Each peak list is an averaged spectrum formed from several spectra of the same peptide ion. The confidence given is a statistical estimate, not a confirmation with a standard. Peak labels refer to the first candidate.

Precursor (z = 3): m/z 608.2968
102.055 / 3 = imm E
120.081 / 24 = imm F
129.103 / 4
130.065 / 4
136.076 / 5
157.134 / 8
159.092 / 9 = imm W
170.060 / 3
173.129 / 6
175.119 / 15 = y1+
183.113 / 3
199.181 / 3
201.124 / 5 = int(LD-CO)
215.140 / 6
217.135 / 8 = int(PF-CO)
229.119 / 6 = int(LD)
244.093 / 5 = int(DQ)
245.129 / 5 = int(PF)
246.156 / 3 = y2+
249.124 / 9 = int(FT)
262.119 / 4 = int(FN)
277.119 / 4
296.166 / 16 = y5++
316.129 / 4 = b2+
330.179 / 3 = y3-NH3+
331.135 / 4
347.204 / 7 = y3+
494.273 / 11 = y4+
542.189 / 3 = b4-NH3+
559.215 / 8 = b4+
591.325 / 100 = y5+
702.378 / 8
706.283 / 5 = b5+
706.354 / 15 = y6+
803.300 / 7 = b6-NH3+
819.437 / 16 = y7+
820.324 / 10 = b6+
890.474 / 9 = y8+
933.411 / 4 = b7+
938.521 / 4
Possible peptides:
  WEDQFNLALDPFTAR, 99%
Monoisotopic mass: 1821.8686 Da | Share of listed intensity explained: 83% | Species: Escherichia coli | Order taken from the database: W1-E2, D3-Q4

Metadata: Sampled organism(s): Escherichia coli. Fragmentation used: HCD.